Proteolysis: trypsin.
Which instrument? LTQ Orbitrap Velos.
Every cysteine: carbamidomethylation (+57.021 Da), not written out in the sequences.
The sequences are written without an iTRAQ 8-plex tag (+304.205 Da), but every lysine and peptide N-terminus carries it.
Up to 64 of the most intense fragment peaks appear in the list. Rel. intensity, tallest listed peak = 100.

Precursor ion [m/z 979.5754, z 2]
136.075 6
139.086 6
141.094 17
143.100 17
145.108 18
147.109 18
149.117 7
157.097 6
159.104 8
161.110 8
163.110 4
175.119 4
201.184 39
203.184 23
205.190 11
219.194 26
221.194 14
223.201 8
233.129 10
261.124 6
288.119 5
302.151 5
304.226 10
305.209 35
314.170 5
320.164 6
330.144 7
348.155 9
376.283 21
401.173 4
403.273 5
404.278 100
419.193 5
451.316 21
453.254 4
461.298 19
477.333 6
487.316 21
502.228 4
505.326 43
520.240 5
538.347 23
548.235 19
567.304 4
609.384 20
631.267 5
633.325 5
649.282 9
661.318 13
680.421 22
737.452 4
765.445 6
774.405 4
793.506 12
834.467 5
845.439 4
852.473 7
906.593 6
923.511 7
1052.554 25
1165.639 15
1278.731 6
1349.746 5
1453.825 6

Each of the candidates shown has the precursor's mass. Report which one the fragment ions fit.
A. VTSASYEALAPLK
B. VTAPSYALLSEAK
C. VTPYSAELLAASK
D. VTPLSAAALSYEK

Option C. A count of matched b and y ions gives 4 for A, 5 for B, 16 for C and 4 for D.

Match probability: 0.99
Fragment annotation: 136.075 [immonium Y]; 233.129 [internal PY-CO]; 261.124 [internal PY]; 288.119 [internal SAE]; 305.209 [intact tag]; 314.170 [internal AEL]; 330.144 [internal PYS-H2O]; 348.155 [internal PYS]; 376.283 [a1]; 404.278 [b1]; 419.193 [internal PYSA]; 451.316 [y1]; 477.333 [a2]; 487.316 [b2-H2O]; 505.326 [b2]; 538.347 [y2]; 548.235 [internal PYSAE]; 609.384 [y3]; 661.318 [internal PYSAEL]; 680.421 [y4]; 737.452 [a4]; 765.445 [b4]; 793.506 [y5]; 834.467 [b5-H2O]; 852.473 [b5]; 906.593 [y6]; 923.511 [b6]; 1052.554 [b7]; 1165.639 [b8]; 1278.731 [b9]; 1349.746 [b10]; 1453.825 [y11]